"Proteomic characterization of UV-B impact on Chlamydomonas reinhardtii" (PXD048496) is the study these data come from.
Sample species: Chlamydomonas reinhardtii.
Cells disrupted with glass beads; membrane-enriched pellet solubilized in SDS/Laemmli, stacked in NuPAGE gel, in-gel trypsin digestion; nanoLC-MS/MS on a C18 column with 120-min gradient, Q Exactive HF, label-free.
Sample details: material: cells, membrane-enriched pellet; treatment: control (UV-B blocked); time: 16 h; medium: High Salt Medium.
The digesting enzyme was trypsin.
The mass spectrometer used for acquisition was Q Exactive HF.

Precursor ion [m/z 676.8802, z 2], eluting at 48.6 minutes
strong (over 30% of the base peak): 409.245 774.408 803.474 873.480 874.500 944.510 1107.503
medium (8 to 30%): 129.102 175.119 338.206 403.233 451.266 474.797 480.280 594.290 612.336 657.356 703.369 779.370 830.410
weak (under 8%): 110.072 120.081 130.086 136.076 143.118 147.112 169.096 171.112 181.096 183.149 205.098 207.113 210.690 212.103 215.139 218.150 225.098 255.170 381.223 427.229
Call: [Gln->pyro-Glu]-QLLAAVAGDEVRK, very high, 99%
Molecular formula: C59H101N17O19
Calculated mass: 1351.7460 Da
Error: -0.1 ppm
Matched intensity: 53%
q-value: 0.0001
Protein: Exportin-5 C-terminal domain-containing protein (CHLRE_10g420400v5, A0A2K3D946)
Species: Chlamydomonas reinhardtii
Measured neutral mass: 1351.746 Da
Residues the ladder does not order: Q1-L3, G8-R12
Ion assignments: y1 (147.112), y6 (703.369), y7 (774.408), y8 (873.480), y9 (944.510), b3 (338.206), b4 (409.245), b5 (480.280), y1-H2O (129.102), y1-NH3 (130.086), b2-H2O (207.113), int(AV-CO) (143.118), int(AV) (171.112)